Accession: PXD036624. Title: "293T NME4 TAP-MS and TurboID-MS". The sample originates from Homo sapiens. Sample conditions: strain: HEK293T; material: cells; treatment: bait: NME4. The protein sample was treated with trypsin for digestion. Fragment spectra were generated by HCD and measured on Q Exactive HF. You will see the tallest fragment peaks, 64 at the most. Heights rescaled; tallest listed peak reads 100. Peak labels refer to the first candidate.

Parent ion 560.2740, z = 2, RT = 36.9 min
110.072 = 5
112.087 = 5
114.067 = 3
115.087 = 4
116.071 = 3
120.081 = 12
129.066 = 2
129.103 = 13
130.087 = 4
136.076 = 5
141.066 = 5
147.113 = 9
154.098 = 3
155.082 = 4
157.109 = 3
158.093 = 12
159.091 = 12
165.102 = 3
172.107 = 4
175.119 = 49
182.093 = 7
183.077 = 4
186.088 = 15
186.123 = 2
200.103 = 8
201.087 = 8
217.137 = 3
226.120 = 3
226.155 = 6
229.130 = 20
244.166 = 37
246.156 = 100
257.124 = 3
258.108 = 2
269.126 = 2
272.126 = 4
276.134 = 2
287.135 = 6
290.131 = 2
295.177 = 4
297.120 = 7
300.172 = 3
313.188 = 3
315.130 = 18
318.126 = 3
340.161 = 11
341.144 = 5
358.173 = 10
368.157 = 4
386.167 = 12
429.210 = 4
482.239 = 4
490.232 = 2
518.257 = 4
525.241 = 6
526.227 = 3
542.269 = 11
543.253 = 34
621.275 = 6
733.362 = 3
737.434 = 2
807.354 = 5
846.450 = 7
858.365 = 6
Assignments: 147.113 (y1) | 244.166 (y2) | 490.232 (y4) | 621.275 (y5) | 807.354 (y6) | 200.103 (b2) | 313.188 (b3) | 129.103 (y1-H2O) | 130.087 (y1-NH3) | 226.155 (y2-H2O) | 182.093 (b2-H2O) | 183.077 (b2-NH3) | 295.177 (b3-H2O) | 482.239 (b4-NH3) | 858.365 (b7-H2O) | 172.107 (a2) | 159.091 (imm. W)
Candidate sequences:
1. QAIWMMDPK (0.99)
Calculated monoisotopic mass: 1118.5253 Da; Matched intensity: 23%; Bond coverage: 6 of 8; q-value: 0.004; Species: Homo sapiens; Precursor neutral mass: 1118.533 Da; Specificity: one end was not made by the enzyme